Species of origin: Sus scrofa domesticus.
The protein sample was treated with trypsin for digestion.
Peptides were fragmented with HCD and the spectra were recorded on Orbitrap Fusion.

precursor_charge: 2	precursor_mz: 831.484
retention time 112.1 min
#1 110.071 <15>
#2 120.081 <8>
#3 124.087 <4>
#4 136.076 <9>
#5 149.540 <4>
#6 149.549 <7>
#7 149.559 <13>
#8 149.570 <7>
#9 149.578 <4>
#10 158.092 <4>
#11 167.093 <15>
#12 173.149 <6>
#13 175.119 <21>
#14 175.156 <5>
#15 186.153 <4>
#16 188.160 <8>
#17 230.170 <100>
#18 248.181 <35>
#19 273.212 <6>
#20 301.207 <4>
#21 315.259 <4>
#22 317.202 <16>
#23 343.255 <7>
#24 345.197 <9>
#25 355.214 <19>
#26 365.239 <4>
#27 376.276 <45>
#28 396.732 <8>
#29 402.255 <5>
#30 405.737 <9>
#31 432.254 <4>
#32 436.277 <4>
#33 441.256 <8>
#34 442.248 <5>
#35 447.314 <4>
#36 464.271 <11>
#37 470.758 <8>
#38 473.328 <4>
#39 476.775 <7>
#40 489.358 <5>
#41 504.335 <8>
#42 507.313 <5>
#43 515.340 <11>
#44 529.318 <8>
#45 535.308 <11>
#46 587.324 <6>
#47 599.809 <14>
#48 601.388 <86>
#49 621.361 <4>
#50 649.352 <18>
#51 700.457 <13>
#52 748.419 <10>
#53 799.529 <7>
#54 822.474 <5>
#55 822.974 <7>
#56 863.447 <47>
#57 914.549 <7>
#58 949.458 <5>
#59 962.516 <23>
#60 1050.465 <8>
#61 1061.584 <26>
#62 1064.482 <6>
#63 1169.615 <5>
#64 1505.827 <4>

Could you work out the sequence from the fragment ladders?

At charge 2+, a precursor m/z of 831.484 gives a neutral mass of 1660.953 Da.

y series, read from the C-terminus, beginning at water plus a proton (19.018):
y1 376.276: +357.258 = K(+229.16)
y2 504.335: +128.059 = Q
y3 601.388: +97.053 = P
y4 700.457: +99.069 = V
y5 799.529: +99.072 = V
y6 914.549: +115.020 = D
From the last y ion to the whole peptide (MH+): 747.41 = an open gap

b ladder, starting at 1.007 for a proton, read from the N-terminus:
b1 317.202: +316.195 = S with the terminal +229.16
b2 464.271: +147.069 = F
b3 535.308: +71.037 = A
b4 649.352: +114.044 = N
b5 748.419: +99.067 = V
b6 863.447: +115.028 = D
b7 962.516: +99.069 = V
b8 1061.584: +99.068 = V
From the last b ion to the whole peptide (MH+, less water): 582.37 = an open gap

The peptide matched here is [TMT6plex]-SFANVDVVPQK[TMT6plex]; its mass is calculated as 1660.955 Da.

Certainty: secure
Interpreted peaks: Imm-F 120.081, cleaved tag 230.170, b1 317.202, y1 376.276, a2 436.277, b2 464.271, y2 504.335, y7++ 507.313, b3 535.308, y3 601.388, a4 621.361, b4 649.352, y4 700.457, b5 748.419, y5 799.529, p-H2O++ 822.474, p-NH3++ 822.974, b6 863.447, y6 914.549, b7 962.516, b8 1061.584